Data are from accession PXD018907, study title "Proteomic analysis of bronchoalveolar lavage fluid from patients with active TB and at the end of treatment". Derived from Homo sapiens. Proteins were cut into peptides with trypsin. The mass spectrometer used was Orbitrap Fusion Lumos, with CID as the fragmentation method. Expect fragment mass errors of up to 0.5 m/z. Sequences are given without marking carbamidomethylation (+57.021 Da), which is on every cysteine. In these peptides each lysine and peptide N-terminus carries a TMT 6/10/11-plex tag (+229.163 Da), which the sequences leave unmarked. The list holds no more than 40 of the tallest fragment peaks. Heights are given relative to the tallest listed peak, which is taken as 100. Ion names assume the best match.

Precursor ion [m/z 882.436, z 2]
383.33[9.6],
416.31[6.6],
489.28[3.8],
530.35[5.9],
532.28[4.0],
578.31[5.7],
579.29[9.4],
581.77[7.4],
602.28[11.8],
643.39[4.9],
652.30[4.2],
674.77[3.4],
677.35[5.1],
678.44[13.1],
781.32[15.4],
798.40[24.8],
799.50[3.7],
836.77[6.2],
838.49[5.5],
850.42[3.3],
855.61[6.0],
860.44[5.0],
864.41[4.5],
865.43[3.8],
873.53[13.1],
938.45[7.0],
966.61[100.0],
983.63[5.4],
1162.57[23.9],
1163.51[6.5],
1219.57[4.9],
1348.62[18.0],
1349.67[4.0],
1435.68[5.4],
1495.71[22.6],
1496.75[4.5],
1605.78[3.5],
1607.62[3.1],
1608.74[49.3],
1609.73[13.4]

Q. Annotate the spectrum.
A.
y3 +FIH 416.31
y5 +GE 602.28
y7 +PV 798.40
y9 +GQ 983.63
y12 +CYE 1435.68
b2 +VC 489.28
b3 +Y 652.30
b4 +E 781.32
b5 +G 838.49
b6 +Q 966.61
b8 +PV 1162.57
b9 +G 1219.57
b10 +E 1348.62
b11 +F 1495.71
b12 +I 1608.74
a6 938.45
precursor-H2O(2+) 873.53
y7 isotope 799.50
b8 isotope 1163.51
b10 isotope 1349.67
b11 isotope 1496.75
b12 isotope 1609.73

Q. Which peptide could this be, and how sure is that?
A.
* VCYEGQPVGEFIH | 0.99

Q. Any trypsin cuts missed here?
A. No, none.